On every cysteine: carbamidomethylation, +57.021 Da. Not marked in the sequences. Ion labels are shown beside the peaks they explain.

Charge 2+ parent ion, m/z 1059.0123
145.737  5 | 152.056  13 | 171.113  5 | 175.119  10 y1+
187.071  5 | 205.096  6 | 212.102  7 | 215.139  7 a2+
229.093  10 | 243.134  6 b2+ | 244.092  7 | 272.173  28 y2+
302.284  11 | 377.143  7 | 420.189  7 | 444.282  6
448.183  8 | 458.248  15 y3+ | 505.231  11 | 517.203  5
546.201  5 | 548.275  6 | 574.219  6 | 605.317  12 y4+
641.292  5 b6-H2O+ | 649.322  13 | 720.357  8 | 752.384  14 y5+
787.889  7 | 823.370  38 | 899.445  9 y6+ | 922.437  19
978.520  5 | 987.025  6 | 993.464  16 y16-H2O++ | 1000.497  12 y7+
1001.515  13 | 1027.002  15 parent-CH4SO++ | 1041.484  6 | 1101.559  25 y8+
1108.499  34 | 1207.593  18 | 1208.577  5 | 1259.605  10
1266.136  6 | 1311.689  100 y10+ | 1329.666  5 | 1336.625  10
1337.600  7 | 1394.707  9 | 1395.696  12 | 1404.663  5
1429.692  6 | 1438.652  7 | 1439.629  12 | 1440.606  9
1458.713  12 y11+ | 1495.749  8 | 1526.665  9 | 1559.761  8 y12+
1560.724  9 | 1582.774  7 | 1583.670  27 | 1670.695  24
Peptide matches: {"LENNSTM[Oxidation]PITTFFFWPR": "99%"}
Modified residues: oxidation on M7 | Elemental formula: C99H141N23O27S | Monoisotopic mass: 2116.0088 Da | Explained intensity: 38% | Bond coverage: 12 of 16 | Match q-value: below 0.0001 | Measured neutral mass: 2116.010 Da

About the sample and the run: This sample is of Ectocarpus siliculosus origin. Experimental condition: strain: Ec32; material: histones from isolated nuclei; extract: acid-extracted histones, SDS-PAGE gel band, protease digest. The peptides result from digestion with trypsin. Tandem mass spectra were obtained on Q Exactive HF-X by means of HCD fragmentation.